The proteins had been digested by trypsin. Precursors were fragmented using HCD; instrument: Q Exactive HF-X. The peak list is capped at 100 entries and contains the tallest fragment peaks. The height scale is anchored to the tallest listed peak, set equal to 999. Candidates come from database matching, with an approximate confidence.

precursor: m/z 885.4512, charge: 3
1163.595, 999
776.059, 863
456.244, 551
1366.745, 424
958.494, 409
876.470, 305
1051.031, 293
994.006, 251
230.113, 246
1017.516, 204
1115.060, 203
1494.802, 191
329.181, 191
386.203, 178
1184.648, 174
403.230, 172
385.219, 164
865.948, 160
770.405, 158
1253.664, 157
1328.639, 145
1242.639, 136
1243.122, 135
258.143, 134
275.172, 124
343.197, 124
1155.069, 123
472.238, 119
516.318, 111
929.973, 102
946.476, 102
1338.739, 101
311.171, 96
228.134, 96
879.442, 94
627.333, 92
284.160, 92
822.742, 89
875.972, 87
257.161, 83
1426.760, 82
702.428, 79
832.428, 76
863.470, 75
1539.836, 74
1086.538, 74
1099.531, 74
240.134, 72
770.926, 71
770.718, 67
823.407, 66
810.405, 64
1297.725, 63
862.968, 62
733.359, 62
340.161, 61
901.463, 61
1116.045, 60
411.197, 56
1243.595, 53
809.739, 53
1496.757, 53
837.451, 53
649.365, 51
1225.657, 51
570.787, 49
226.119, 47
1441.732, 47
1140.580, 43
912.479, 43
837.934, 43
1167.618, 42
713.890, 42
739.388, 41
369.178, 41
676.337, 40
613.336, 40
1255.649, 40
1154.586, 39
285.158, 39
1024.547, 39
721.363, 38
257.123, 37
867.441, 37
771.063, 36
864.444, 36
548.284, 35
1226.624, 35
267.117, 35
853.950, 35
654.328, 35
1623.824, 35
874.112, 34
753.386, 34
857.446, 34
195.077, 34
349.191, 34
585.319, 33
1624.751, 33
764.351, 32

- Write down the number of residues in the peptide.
  Length: 29 residues.

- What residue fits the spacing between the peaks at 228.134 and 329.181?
  Delta = 101.047; match: threonine (T) (residue mass 101.048).

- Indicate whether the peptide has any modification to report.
  Modifications to report: none.

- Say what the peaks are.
  y6 702.428, y16(2+) 837.451, y17(2+) +G 865.948, y18(2+) +A 901.463, y19(2+) +G 929.973, y20(2+) +G 958.494, y21(2+) +A 994.006, y22(2+) +N 1051.031, y23(2+) +A 1086.538, y24(2+) +G 1115.060, y25(2+) +P 1163.595, y26(3+) +T 809.739, y27(2+) +G 1242.639, b3 +AVG 228.134, b4 +T 329.181, b9 739.388, b20 1624.751, y6-NH3(2+) 343.197, y8-NH3 857.446, y25-H2O(2+) 1154.586, y25-NH3(2+) 1155.069, b4-H2O 311.171, b9-H2O 721.363, precursor-H2O(3+) 879.442, internal PGA 226.119, internal VGT-H2O 240.134, internal ANA 257.123, internal VGT 258.143, internal PGAN 340.161, internal PGANA 411.197

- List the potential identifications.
  * AVGTPGANAGGAGPGISAMSRGDLSQRAK [secure]
Probably co-isolated: TQLEINGRNNLIQQK, charge 2, m/z 884.99; its peaks: b2 230.113, y2 275.172, y3 403.230, b4 472.238, b5 585.319, b10 1140.580, y10 1184.648, b11 1253.664, y11 1297.725, b12 1366.745, b13 1494.802